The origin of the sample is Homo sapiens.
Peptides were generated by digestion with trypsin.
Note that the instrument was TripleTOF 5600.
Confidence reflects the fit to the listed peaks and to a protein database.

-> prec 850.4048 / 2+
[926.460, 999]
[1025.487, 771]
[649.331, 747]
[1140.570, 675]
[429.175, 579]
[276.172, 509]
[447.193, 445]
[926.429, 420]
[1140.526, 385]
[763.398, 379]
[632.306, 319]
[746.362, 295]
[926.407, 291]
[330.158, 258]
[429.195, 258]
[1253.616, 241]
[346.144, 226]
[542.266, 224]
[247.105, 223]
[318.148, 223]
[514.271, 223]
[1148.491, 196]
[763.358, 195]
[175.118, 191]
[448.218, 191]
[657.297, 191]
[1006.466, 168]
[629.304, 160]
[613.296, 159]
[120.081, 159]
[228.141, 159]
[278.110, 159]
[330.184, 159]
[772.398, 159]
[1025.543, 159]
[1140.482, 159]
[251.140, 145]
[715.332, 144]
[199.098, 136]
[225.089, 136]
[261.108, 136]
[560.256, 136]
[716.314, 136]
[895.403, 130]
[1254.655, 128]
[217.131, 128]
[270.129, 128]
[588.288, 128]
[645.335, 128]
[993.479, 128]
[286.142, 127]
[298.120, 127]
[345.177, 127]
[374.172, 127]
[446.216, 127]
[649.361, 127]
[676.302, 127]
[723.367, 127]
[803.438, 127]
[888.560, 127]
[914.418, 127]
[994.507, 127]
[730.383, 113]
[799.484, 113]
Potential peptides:
1) [Gln->pyro-Glu]-QYATLDVYNPFETR: 99%
Modified residues: cyclisation to pyroglutamate on the N-terminus; Formula: C78H110N18O25; Calculated mass: 1698.7890 Da; Explained intensity: 42%; Bond coverage: 8 of 13
Ions assigned:
ion	m/z
y_8	1025.487
y_5	649.331
b_4-H2O	429.175
y_2	276.172
b_4	447.193
y_7	926.429
y_9	1140.526
y_5-NH3	632.306
y_6-NH3	746.362
y_10	1253.616
b_3	346.144
b_5-H2O	542.266
a_2	247.105
a_3	318.148
y_1	175.118
b_6-H2O	657.297
F immonium	120.081
int PFE	374.172